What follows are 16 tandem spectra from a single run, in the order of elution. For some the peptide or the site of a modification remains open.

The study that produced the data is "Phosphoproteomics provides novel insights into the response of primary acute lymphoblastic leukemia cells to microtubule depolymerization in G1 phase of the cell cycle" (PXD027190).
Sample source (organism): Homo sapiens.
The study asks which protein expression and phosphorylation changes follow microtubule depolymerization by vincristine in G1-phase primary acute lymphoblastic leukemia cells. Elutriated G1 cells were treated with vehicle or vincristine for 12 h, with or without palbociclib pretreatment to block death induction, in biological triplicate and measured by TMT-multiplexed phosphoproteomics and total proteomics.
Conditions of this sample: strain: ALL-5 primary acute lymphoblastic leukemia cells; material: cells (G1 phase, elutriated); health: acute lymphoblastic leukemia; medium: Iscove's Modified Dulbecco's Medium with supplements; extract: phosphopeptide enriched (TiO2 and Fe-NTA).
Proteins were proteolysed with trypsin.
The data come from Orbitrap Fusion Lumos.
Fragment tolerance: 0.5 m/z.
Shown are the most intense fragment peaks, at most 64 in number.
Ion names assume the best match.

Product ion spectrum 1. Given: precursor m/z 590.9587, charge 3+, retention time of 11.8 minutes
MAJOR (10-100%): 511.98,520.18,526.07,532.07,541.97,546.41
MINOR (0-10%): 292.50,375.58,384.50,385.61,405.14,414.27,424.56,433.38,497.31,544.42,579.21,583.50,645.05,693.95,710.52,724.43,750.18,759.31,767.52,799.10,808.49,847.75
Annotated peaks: 808.49 (y(7)-H3PO4+); 583.50 (b(3)-H3PO4+); 292.50 (b(3)-H3PO4++); 767.52 (b(5)-H3PO4+); 384.50 (b(5)-H3PO4++); 750.18 (b(11)-H3PO4++); 414.27 (y(10)-H2O+++ or y(10)-NH3+++); 497.31 (y(8)++ or b(2)-NH3+)
Best hit: [TMT6plex]-RQS[Phospho]PSPS[Phospho]TRPIR
Conf.: 30%
Lower-ranked matches: [TMT6plex]-RQSPS[Phospho]PS[Phospho]TRPIR (30%); [TMT6plex]-RQS[Phospho]PS[Phospho]PSTRPIR (20%); [TMT6plex]-RQS[Phospho]PSPST[Phospho]RPIR (5%)

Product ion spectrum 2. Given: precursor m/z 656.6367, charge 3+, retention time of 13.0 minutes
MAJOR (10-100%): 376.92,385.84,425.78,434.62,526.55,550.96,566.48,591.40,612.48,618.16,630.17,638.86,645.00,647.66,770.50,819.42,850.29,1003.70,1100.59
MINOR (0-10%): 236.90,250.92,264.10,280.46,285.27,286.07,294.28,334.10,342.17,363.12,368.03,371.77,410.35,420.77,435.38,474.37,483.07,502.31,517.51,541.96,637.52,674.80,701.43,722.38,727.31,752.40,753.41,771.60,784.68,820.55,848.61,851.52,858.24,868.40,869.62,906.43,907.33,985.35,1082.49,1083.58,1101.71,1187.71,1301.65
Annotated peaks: 722.38 (y(6)+); 819.42 (y(7)+ +P); 410.35 (y(7)++); 906.43 (y(8)+ +S); 502.31 (y(9)++ +P); 1100.59 (y(10)+ +P); 550.96 (y(10)++); 1301.65 (y(12)+ +NS); 334.10 (b(3)++ +[TMT6plex]-RNS[Phospho]); 868.40 (b(5)+ +NS); 541.96 (y(10)-H2O++); 342.17 (b(4)-H3PO4++); 770.50 (b(5)-H3PO4+); 385.84 (b(5)-H3PO4++); 425.78 (b(5)-H2O++); 526.55 (b(8)-H3PO4++); 566.48 (b(8)-H2O++); 618.16 (b(10)-H3PO4++); 784.68 (b(13)-H3PO4++); 848.61 (b(14)-H3PO4++); 434.62 (b(6)-H3PO4++ or b(5)++); 771.60 (b(5)-H3PO4+ isotope); 820.55 (y(7)+ isotope); 1101.71 (y(10)+ isotope)
Best hit: [TMT6plex]-RNS[Phospho]NSPPSPSSMNQR
Conf.: 95%
Lower-ranked matches: n/a
Precursor error: -0.0 ppm

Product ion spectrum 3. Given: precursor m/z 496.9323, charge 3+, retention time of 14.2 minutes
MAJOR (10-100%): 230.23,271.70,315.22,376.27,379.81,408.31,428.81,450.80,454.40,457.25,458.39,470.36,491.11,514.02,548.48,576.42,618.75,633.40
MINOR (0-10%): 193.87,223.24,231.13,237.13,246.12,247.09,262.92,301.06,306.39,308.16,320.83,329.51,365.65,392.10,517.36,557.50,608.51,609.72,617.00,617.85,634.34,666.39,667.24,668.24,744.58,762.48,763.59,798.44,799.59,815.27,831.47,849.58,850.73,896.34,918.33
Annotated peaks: 376.27 (y(1)+ +K[TMT6plex]); 576.42 (y(3)+ +LS); 633.40 (y(4)+ +G); 762.48 (y(5)+ +E); 849.58 (y(6)+ +S); 193.87 (b(1)++ +[TMT6plex]-R); 237.13 (b(2)++ +S); 320.83 (b(3)++ +S[Phospho]); 428.81 (b(5)++ +SE); 457.25 (b(6)++ +G); 514.02 (b(7)++ +L); 557.50 (b(8)++ +S); 831.47 (y(6)-H2O+); 271.70 (b(3)-H3PO4++); 315.22 (b(4)-H3PO4++); 379.81 (b(5)-H3PO4++); 408.31 (b(6)-H3PO4++); 548.48 (b(8)-H2O++); 491.11 (p-H2O+++); 634.34 (y(4)+ isotope); 763.59 (y(5)+ isotope); 850.73 (y(6)+ isotope)
Best hit: [TMT6plex]-RSS[Phospho]SEGLSK[TMT6plex]
Conf.: 75%
Lower-ranked matches: [TMT6plex]-RS[Phospho]SSEGLSK[TMT6plex] (25%)

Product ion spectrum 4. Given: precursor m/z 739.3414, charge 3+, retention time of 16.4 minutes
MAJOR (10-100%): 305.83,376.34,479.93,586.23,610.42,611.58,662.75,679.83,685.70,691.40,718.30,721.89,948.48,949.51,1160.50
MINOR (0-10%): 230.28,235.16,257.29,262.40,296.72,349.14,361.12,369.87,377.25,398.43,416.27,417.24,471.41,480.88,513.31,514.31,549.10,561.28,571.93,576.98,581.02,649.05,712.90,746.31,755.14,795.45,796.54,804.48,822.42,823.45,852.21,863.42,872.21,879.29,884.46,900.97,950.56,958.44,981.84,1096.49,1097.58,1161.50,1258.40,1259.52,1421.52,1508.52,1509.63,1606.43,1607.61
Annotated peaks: 376.34 (y(1)+ +K[TMT6plex]); 513.31 (y(2)+ +H); 257.29 (y(2)++); 610.42 (y(3)+ +P); 305.83 (y(3)++); 795.45 (y(5)+ +GQ); 479.93 (y(6)++ +Y); 586.23 (y(8)++ +PD); 900.97 (y(14)++); 416.27 (b(2)+ +[TMT6plex]-AD); 822.42 (b(6)+); 879.29 (b(7)+ +G); 1258.40 (b(10)+ +S[Phospho]PD); 1421.52 (b(11)+ +Y); 576.98 (y(8)-H2O++); 649.05 (y(10)-H3PO4++); 948.48 (b(8)-H3PO4+); 1160.50 (b(10)-H3PO4+); 581.02 (b(10)-H3PO4++); 662.75 (b(11)-H3PO4++); 755.14 (b(13)-H3PO4++); 872.21 (b(15)-H3PO4++); 377.25 (y(1)+ isotope); 417.24 (b(2)+ isotope); 514.31 (y(2)+ isotope); 611.58 (y(3)+ isotope); 796.54 (y(5)+ isotope); 823.45 (b(6)+ isotope); 949.51 (b(8)-H3PO4+ isotope); 1161.50 (b(10)-H3PO4+ isotope); 1259.52 (b(10)+ isotope)
Best hit: [TMT6plex]-ADM[Oxidation]TASGS[Phospho]PDYGQPHK[TMT6plex]
Conf.: 98%
Lower-ranked matches: n/a
Precursor error: +0.1 ppm

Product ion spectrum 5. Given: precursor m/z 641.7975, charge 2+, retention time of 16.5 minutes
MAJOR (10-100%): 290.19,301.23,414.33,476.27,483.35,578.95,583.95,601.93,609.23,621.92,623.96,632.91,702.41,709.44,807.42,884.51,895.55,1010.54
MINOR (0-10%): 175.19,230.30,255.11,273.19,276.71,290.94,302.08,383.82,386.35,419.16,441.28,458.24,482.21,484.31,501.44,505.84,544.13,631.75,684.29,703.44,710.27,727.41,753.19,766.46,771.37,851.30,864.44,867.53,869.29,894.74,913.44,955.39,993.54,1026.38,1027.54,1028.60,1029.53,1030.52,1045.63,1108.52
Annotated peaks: 175.19 (y(1)+ +R); 290.19 (y(2)+ +D); 419.16 (y(3)+ +E); 476.27 (y(4)+ +G); 702.41 (y(6)+ +PE); 869.29 (y(7)+ +S[Phospho]); 301.23 (b(1)+ +[TMT6plex]-A); 414.33 (b(2)+ +I); 807.42 (b(5)+ +S[Phospho]PE); 864.44 (b(6)+ +G); 993.54 (b(7)+ +E); 1108.52 (b(8)+ +D); 458.24 (y(4)-H2O+); 684.29 (y(6)-H2O+); 771.37 (y(7)-H3PO4+); 851.30 (y(7)-H2O+); 884.51 (y(8)-H3PO4+); 483.35 (b(3)-H3PO4+); 709.44 (b(5)-H3PO4+); 766.46 (b(6)-H3PO4+); 895.55 (b(7)-H3PO4+); 1010.54 (b(8)-H3PO4+); 386.35 (a(2)+); 273.19 (y(2)-NH3+ or a(1)+); 632.91 (p-H2O++); 484.31 (b(3)-H3PO4+ isotope); 703.44 (y(6)+ isotope); 710.27 (b(5)-H3PO4+ isotope)
Best hit: [TMT6plex]-AIS[Phospho]PEGEDR
Conf.: 99%
Lower-ranked matches: n/a
Precursor error: -0.0 ppm

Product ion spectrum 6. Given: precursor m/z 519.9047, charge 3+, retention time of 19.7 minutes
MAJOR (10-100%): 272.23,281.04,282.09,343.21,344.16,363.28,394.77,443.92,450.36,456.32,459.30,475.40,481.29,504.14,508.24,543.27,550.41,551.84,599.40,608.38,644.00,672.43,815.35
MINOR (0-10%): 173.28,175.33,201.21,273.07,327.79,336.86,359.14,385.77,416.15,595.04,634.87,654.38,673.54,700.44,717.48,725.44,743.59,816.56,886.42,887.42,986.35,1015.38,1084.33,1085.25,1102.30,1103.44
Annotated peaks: 175.33 (y(1)+ +R); 272.23 (y(2)+ +P); 343.21 (y(3)+ +A); 456.32 (y(4)+ +L); 672.43 (y(6)+ +ES); 336.86 (y(6)++); 700.44 (b(4)+); 815.35 (b(5)+ +D); 886.42 (b(6)+ +A); 443.92 (b(6)++); 1015.38 (b(7)+ +E); 508.24 (b(7)++); 551.84 (b(8)++ +S); 608.38 (b(9)++ +L); 644.00 (b(10)++ +A); 654.38 (y(6)-H2O+); 327.79 (y(6)-H2O++); 363.28 (y(7)-H2O++); 717.48 (b(5)-H3PO4+); 394.77 (b(6)-H3PO4++); 459.30 (b(7)-H3PO4++); 599.40 (b(9)-H2O++); 595.04 (b(10)-H3PO4++); 634.87 (b(10)-H2O++); 543.27 (y(5)+ or a(3)+); 673.54 (y(6)+ isotope); 887.42 (b(6)+ isotope)
Best hit: [TMT6plex]-SS[Phospho]SEDAESLAPR
Conf.: 35%
Lower-ranked matches: [TMT6plex]-S[Phospho]SSEDAESLAPR (30%); [TMT6plex]-SSS[Phospho]EDAESLAPR (30%)

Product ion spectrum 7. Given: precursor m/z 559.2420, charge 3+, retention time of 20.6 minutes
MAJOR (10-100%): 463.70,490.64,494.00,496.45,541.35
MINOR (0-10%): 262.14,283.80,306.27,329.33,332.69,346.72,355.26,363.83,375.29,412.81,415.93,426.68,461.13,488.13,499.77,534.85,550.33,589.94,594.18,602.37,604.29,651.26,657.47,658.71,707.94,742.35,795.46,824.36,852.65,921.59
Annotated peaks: 262.14 (y(2)+ +SR); 375.29 (y(3)+ +L); 657.47 (y(6)+ +PAN); 329.33 (y(6)++); 824.36 (y(7)+ +S[Phospho]); 412.81 (y(7)++); 541.35 (y(9)++ +PC[Carbamidomethyl]); 589.94 (y(10)++ +P); 707.94 (b(10)++); 363.83 (y(7)-H3PO4++); 921.59 (b(6)-H3PO4+); 461.13 (b(6)-H3PO4++); 602.37 (b(9)-H3PO4++)
Best hit: [TMT6plex]-TS[Phospho]PPC[Carbamidomethyl]S[Phospho]PANLSR
Conf.: 90%
Lower-ranked matches: [TMT6plex]-T[Phospho]SPPC[Carbamidomethyl]S[Phospho]PANLSR (10%)
Precursor error: +0.1 ppm

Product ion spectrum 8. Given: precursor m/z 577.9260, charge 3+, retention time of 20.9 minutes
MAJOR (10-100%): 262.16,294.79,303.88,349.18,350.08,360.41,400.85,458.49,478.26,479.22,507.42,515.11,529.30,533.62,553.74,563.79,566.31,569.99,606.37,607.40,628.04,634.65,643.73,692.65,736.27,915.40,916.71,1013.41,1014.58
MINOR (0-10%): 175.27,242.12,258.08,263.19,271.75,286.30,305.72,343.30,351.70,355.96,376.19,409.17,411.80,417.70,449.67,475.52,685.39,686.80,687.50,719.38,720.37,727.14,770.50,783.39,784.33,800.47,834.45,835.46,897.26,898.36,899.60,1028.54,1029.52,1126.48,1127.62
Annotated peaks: 262.16 (y(2)+ +SR); 349.18 (y(3)+ +S); 478.26 (y(4)+ +E); 606.37 (y(5)+ +Q); 303.88 (y(5)++); 719.38 (y(6)+ +L); 360.41 (y(6)++); 834.45 (y(7)+ +D); 417.70 (y(7)++); 475.52 (y(8)++ +D); 783.39 (b(5)+); 898.36 (b(6)+ +D); 449.67 (b(6)++); 1013.41 (b(7)+ +D); 507.42 (b(7)++); 1126.48 (b(8)+ +L); 563.79 (b(8)++); 628.04 (b(9)++ +Q); 692.65 (b(10)++ +E); 736.27 (b(11)++ +S); 685.39 (b(5)-H3PO4+); 343.30 (b(5)-H3PO4++); 800.47 (b(6)-H3PO4+); 400.85 (b(6)-H3PO4++); 915.40 (b(7)-H3PO4+); 458.49 (b(7)-H3PO4++); 1028.54 (b(8)-H3PO4+); 515.11 (b(8)-H3PO4++); 686.80 (b(11)-H3PO4++); 770.50 (b(12)-H2O++); 350.08 (y(3)+ isotope); 479.22 (y(4)+ isotope); 607.40 (y(5)+ isotope); 784.33 (b(5)+ isotope); 835.46 (y(7)+ isotope); 1014.58 (b(7)+ isotope); 1029.52 (b(8)-H3PO4+ isotope); 1127.62 (b(8)+ isotope)
Best hit: [TMT6plex]-SIS[Phospho]ADDDLQESSR
Conf.: 60%
Lower-ranked matches: [TMT6plex]-S[Phospho]ISADDDLQESSR (40%)

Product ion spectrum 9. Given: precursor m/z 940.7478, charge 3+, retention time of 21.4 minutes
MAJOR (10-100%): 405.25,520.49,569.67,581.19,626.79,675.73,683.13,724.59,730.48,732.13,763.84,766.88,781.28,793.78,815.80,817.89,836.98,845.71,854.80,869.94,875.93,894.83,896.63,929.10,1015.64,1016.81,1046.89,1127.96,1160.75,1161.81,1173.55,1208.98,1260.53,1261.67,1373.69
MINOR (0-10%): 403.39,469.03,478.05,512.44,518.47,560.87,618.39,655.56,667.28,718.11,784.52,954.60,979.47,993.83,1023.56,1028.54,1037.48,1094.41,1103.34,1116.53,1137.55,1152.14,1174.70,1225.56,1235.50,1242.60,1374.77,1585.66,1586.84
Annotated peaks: 403.39 (y(3)+ +EVR); 518.47 (y(4)+ +D); 730.48 (y(6)+ +PD); 1015.64 (y(9)+ +PTS); 1116.53 (y(10)+ +T); 1173.55 (y(11)+ +G); 1260.53 (y(12)+ +S); 1373.69 (y(13)+ +I); 1585.66 (y(15)+ +PD); 793.78 (y(15)++); 1235.50 (b(8)+); 724.59 (b(10)++ +PD); 781.28 (b(11)++ +I); 1094.41 (b(18)++); 1152.14 (b(19)++ +D); 1242.60 (y(12)-H2O+); 784.52 (y(15)-H2O++); 655.56 (b(4)-H3PO4+); 469.03 (b(6)-H3PO4++); 1023.56 (b(7)-H3PO4+); 512.44 (b(7)-H3PO4++); 1137.55 (b(8)-H3PO4+); 569.67 (b(8)-H3PO4++); 675.73 (b(10)-H3PO4++); 732.13 (b(11)-H3PO4++); 854.80 (b(14)-H3PO4++); 1103.34 (b(19)-H3PO4++); 1160.75 (b(20)-H3PO4++); 1016.81 (y(9)+ isotope); 1261.67 (y(12)+ isotope); 1374.77 (y(13)+ isotope); 1586.84 (y(15)+ isotope)
Best hit: [TMT6plex]-SRS[Phospho]LS[Phospho]NSNPDISGTPTSPDDEVR
Conf.: 25%
Lower-ranked matches: [TMT6plex]-SRSLS[Phospho]NS[Phospho]NPDISGTPTSPDDEVR (20%); [TMT6plex]-SRS[Phospho]LSNS[Phospho]NPDISGTPTSPDDEVR (20%); [TMT6plex]-S[Phospho]RSLS[Phospho]NSNPDISGTPTSPDDEVR (15%)

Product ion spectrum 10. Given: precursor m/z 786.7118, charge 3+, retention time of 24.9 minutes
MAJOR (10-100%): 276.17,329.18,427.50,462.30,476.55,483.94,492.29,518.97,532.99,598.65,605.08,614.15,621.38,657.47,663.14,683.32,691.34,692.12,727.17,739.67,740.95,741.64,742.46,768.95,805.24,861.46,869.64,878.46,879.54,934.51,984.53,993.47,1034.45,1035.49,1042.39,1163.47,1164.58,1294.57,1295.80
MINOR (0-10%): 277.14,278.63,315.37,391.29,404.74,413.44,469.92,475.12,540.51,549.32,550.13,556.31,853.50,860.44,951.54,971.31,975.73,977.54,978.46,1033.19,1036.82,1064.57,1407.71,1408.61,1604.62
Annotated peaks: 276.17 (y(2)+ +TR); 391.29 (y(3)+ +D); 492.29 (y(4)+ +T); 621.38 (y(5)+ +E); 878.46 (y(7)+ +QE); 977.54 (y(8)+ +V); 1034.45 (y(9)+ +G); 1163.47 (y(10)+ +E); 1294.57 (y(11)+ +M); 1407.71 (y(12)+ +I); 951.54 (b(6)+); 476.55 (b(6)++); 1064.57 (b(7)+ +I); 532.99 (b(7)++); 598.65 (b(8)++ +M); 663.14 (b(9)++ +E); 691.34 (b(10)++ +G); 740.95 (b(11)++ +V); 805.24 (b(12)++ +Q); 869.64 (b(13)++ +E); 984.53 (b(15)++ +ET); 1042.39 (b(16)++ +D); 556.31 (b(3)-H3PO4+); 278.63 (b(3)-H3PO4++); 657.47 (b(4)-H3PO4+); 329.18 (b(4)-H3PO4++); 853.50 (b(6)-H3PO4+); 427.50 (b(6)-H3PO4++); 483.94 (b(7)-H3PO4++); 549.32 (b(8)-H3PO4++); 614.15 (b(9)-H3PO4++); 692.12 (b(11)-H3PO4++); 993.47 (b(16)-H3PO4++); 1033.19 (b(16)-H2O++); 879.54 (y(7)+ isotope); 978.46 (y(8)+ isotope); 1035.49 (y(9)+ isotope); 1164.58 (y(10)+ isotope); 1408.61 (y(12)+ isotope)
Best hit: [TMT6plex]-RTS[Phospho]TPVIMEGVQEETDTR
Conf.: 60%
Lower-ranked matches: [TMT6plex]-RTST[Phospho]PVIMEGVQEETDTR (20%); [TMT6plex]-RT[Phospho]STPVIMEGVQEETDTR (20%)

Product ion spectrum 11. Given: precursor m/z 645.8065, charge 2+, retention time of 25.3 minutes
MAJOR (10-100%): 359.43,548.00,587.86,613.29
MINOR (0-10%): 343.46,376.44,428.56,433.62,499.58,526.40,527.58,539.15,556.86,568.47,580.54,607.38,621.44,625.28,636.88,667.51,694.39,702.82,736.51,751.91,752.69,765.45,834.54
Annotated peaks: 359.43 (y(3)+ +PSR); 526.40 (y(4)+ +S[Phospho]); 343.46 (b(1)+ +[TMT6plex]-L); 499.58 (b(3)+ +GV); 607.38 (y(5)-H2O+); 694.39 (y(6)-H3PO4+); 568.47 (b(4)-H3PO4+); 667.51 (b(5)-H3PO4+); 834.54 (b(6)-H3PO4+); 636.88 (p-H2O++)
Best hit: [TMT6plex]-LGVS[Phospho]VS[Phospho]PSR
Conf.: 95%
Lower-ranked matches: n/a
Precursor error: -0.0 ppm

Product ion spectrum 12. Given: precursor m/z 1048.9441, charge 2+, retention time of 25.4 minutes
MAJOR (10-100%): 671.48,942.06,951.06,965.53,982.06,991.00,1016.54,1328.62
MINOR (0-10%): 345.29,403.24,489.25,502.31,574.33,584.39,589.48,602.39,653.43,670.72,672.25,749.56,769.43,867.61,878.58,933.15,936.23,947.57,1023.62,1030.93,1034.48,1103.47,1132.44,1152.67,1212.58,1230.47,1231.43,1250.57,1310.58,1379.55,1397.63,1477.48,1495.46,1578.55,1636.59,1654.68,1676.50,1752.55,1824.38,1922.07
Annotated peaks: 403.24 (y(3)+ +VER); 502.31 (y(4)+ +V); 589.48 (y(5)+ +S); 749.56 (y(6)+ +C[Carbamidomethyl]); 878.58 (y(7)+ +E); 1132.44 (y(9)+ +SS[Phospho]); 1328.62 (y(11)+ +PV); 345.29 (b(1)+ +[TMT6plex]-D); 489.25 (b(3)+ +GS); 602.39 (b(4)+ +I); 769.43 (b(5)+ +S[Phospho]); 965.53 (b(7)+ +PV); 1034.48 (y(9)-H3PO4+); 1310.58 (y(11)-H2O+); 1397.63 (y(12)-H3PO4+); 1654.68 (y(15)-H3PO4+); 584.39 (b(4)-H2O+); 671.48 (b(5)-H3PO4+); 867.61 (b(7)-H3PO4+); 1250.57 (b(10)-H3PO4+)
Best hit: [TMT6plex]-DGSIS[Phospho]PVSS[Phospho]EC[Carbamidomethyl]SVVER
Conf.: 70%
Lower-ranked matches: [TMT6plex]-DGSIS[Phospho]PVS[Phospho]SEC[Carbamidomethyl]SVVER (25%)

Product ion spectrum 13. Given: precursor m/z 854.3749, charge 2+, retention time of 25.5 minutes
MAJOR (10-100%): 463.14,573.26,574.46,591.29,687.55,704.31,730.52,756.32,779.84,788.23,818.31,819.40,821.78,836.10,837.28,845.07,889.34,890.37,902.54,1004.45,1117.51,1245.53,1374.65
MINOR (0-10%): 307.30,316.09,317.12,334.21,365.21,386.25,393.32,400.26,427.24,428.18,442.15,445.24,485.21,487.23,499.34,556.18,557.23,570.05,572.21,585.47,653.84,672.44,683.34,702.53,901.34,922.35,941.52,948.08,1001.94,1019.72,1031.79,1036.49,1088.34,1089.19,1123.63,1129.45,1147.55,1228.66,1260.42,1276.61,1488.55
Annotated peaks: 334.21 (y(3)+ +NSN); 463.14 (y(4)+ +E); 591.29 (y(5)+ +Q); 704.31 (y(6)+ +I); 818.31 (y(7)+ +N); 889.34 (y(8)+ +A); 1036.49 (y(9)+ +F); 1123.63 (y(10)+ +S); 672.44 (b(4)+); 890.37 (b(6)+ +FA); 1004.45 (b(7)+ +N); 1117.51 (b(8)+ +I); 1245.53 (b(9)+ +Q); 1374.65 (b(10)+ +E); 1488.55 (b(11)+ +N); 316.09 (y(3)-H2O+); 445.24 (y(4)-H2O+); 573.26 (y(5)-H2O+); 386.25 (b(2)-H3PO4+); 487.23 (b(3)-H3PO4+); 1019.72 (b(8)-H3PO4+); 1147.55 (b(9)-H3PO4+); 1228.66 (b(9)-NH3+); 1276.61 (b(10)-H3PO4+); 845.07 (p-H2O++)
Best hit: [TMT6plex]-SS[Phospho]TSFANIQENSN
Conf.: 80%
Lower-ranked matches: [TMT6plex]-S[Phospho]STSFANIQENSN (10%); [TMT6plex]-SST[Phospho]SFANIQENSN (5%)

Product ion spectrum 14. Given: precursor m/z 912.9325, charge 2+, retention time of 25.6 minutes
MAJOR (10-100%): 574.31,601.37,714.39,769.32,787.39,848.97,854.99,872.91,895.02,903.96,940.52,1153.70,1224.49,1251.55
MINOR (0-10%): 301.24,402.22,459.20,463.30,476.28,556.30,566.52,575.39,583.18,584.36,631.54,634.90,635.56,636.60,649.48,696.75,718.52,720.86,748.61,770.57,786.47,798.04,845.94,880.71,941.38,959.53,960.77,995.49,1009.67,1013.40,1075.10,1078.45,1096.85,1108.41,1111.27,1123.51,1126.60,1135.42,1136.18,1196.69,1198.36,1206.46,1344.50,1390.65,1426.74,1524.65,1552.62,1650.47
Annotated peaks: 601.37 (y(5)+); 714.39 (y(6)+ +L); 940.52 (y(8)+ +PE); 1251.55 (y(11)+ +GSS[Phospho]); 301.24 (b(1)+ +[TMT6plex]-A); 402.22 (b(2)+ +T); 574.31 (b(4)+ +GD); 718.52 (b(6)+ +GS); 1224.49 (b(10)+); 583.18 (y(5)-H2O+); 584.36 (y(5)-NH3+); 1009.67 (y(9)-H3PO4+); 1153.70 (y(11)-H3PO4+); 1426.74 (y(14)-H3PO4+); 556.30 (b(4)-H2O+); 787.39 (b(7)-H3PO4+); 1013.40 (b(9)-H3PO4+); 1126.60 (b(10)-H3PO4+); 1552.62 (b(14)-H3PO4+); 903.96 (p-H2O++); 575.39 (b(4)+ isotope); 941.38 (y(8)+ isotope)
Best hit: [TMT6plex]-ATGDGSS[Phospho]PELPSLER
Conf.: 90%
Lower-ranked matches: [TMT6plex]-ATGDGS[Phospho]SPELPSLER (10%)
Precursor error: -0.0 ppm

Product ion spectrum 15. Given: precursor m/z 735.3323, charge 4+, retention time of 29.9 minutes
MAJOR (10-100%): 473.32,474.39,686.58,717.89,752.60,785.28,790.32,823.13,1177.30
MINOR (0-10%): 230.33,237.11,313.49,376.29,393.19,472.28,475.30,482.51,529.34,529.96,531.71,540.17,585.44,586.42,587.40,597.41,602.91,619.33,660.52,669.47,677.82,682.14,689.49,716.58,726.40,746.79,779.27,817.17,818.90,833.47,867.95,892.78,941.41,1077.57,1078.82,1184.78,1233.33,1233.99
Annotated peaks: 376.29 (y(1)+ +K[TMT6plex]); 473.32 (y(2)+ +P); 237.11 (y(2)++); 586.42 (y(3)+ +L); 472.28 (y(4)++ +K[TMT6plex]); 529.34 (y(5)++ +N); 602.91 (y(6)++ +F); 660.52 (y(7)++ +D); 717.89 (y(8)++ +D); 752.60 (b(10)++); 941.41 (b(13)++ +DDF); 1177.30 (b(15)++ +NK[TMT6plex]); 686.58 (b(9)-H2O++); 818.90 (b(12)-H3PO4++); 474.39 (y(2)+ isotope)
Best hit: [TMT6plex]-VEM[Oxidation]YS[Phospho]GS[Phospho]DDDDDFNK[TMT6plex]LPK[TMT6plex]
Conf.: 50%
Lower-ranked matches: [TMT6plex]-VEM[Oxidation]Y[Phospho]SGS[Phospho]DDDDDFNK[TMT6plex]LPK[TMT6plex] (20%); [TMT6plex]-VEM[Oxidation]Y[Phospho]S[Phospho]GSDDDDDFNK[TMT6plex]LPK[TMT6plex] (15%)

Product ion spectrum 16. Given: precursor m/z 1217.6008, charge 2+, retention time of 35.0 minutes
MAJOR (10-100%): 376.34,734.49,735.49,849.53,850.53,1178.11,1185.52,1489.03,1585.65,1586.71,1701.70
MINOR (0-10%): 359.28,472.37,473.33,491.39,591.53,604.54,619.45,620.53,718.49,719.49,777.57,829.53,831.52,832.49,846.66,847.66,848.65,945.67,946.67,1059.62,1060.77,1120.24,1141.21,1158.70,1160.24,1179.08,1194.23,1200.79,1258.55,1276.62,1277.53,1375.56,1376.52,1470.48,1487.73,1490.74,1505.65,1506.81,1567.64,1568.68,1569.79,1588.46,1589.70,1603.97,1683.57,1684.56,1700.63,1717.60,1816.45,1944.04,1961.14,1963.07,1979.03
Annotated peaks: 376.34 (y(1)+ +K[TMT6plex]); 491.39 (y(2)+ +D); 604.54 (y(3)+ +L); 718.49 (y(4)+ +N); 846.66 (y(5)+ +Q); 945.67 (y(6)+ +V); 1059.62 (y(7)+ +N); 1158.70 (y(8)+ +V); 1489.03 (y(10)+ +S[Phospho]Y); 1585.65 (y(11)+ +P); 1963.07 (y(14)+ +FDD); 472.37 (b(2)+ +[TMT6plex]-EL); 619.45 (b(3)+ +F); 734.49 (b(4)+ +D); 849.53 (b(5)+ +D); 1276.62 (b(8)+ +PS[Phospho]Y); 1375.56 (b(9)+ +V); 1944.04 (b(14)+); 829.53 (y(5)-NH3+); 1487.73 (y(11)-H3PO4+); 1568.68 (y(11)-NH3+); 831.52 (b(5)-H2O+); 1258.55 (b(8)-H2O+); 1490.74 (b(11)-H3PO4+); 1961.14 (b(15)-H3PO4+); 591.53 (a(3)+); 620.53 (b(3)+ isotope); 719.49 (y(4)+ isotope); 735.49 (b(4)+ isotope); 847.66 (y(5)+ isotope); 850.53 (b(5)+ isotope); 1569.79 (y(11)-NH3+ isotope)
Best hit: [TMT6plex]-ELFDDPS[Phospho]YVNVQNLDK[TMT6plex]
Conf.: 99%
Lower-ranked matches: n/a
Precursor error: -0.0 ppm